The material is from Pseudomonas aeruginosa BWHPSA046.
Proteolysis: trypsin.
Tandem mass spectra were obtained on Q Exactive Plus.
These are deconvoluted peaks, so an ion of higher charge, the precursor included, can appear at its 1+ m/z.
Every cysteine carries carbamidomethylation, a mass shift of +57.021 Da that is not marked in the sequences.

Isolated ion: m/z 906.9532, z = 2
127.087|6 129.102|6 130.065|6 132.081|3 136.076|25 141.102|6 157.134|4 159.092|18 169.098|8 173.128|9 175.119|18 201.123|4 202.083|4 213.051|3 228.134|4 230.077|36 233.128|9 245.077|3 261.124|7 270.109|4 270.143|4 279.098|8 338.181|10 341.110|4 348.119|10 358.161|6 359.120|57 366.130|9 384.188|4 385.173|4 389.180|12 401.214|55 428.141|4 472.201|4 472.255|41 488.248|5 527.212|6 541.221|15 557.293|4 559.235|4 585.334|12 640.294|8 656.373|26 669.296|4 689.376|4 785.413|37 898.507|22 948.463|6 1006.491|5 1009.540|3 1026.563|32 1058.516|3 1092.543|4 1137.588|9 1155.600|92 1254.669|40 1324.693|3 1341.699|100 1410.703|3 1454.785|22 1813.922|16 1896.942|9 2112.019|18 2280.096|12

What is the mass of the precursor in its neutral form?
Neutral mass = 2 × (m/z − 1.00728) = 1811.892 Da.

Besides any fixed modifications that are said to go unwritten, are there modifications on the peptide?
Negative.

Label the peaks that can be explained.
175.119 y1 +R, 401.214 y3 +PE, 472.255 y4 +A, 585.334 y5 +L, 656.373 y6 +A, 785.413 y7 +E, 898.507 y8 +I, 1026.563 y9 +Q, 1155.600 y10 +E, 1254.669 y11 +V, 1341.699 y12 +S, 1454.785 y13 +L, 230.077 b2 +ND, 359.120 b3 +E, 472.201 b4 +L, 559.235 b5 +S, 384.188 y3-NH3, 1009.540 y9-NH3, 1137.588 y10-H2O, 213.051 b2-NH3, 341.110 b3-H2O, 541.221 b5-H2O, 640.294 b6-H2O, 202.083 a2, 141.102 AP-CO internal, 169.098 AP internal, 173.128 LS-CO internal, 201.123 LS internal, 245.077 DE internal, 358.161 DEL internal

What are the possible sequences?
1. NDELSVEQIEALAPER: 99%

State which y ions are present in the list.
y1, y3, y4, y5, y6, y7, y8, y9, y10, y11, y12 and y13.

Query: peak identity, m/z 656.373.
The peak at m/z 656.373 is y6: the last 6 residues (ALAPER), charge 1+.

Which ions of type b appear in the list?
b2, b3, b4 and b5.